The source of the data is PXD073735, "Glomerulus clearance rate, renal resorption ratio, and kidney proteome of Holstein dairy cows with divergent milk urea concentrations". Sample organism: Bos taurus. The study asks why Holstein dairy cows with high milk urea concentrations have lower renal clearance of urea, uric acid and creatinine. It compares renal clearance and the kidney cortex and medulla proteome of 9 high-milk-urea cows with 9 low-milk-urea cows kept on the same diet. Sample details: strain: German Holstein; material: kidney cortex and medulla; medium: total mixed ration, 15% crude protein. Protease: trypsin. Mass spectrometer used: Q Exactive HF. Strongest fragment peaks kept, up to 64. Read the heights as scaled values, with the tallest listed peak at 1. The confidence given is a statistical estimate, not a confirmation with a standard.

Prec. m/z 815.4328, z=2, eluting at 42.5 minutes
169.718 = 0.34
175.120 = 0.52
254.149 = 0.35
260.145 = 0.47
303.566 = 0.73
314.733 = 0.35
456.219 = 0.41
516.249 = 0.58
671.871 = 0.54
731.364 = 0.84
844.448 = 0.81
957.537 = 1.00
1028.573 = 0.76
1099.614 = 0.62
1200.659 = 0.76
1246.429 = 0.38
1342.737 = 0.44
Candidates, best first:
1. LC(+71.04)AATAAILSKPEDR (99%)
Elemental formula: C69H120N20O23S | Calculated mass: 1628.8556 Da | Matched intensity: 74% | Backbone bonds with an ion: 9 of 14 | Order not fixed by the main ion series: L1-C2, S10-K11, P12-D14
Peak identities:
169.718 = 0.34 "?"
175.120 = 0.52 "y1"
254.149 = 0.35 "?"
260.145 = 0.47 "a2"
303.566 = 0.73 "?"
314.733 = 0.35 "?"
456.219 = 0.41 "?"
516.249 = 0.58 "y4"
671.871 = 0.54 "y13++"
731.364 = 0.84 "y6"
844.448 = 0.81 "y7"
957.537 = 1.00 "y8"
1028.573 = 0.76 "y9"
1099.614 = 0.62 "y10"
1200.659 = 0.76 "y11"
1246.429 = 0.38 "?"
1342.737 = 0.44 "y13"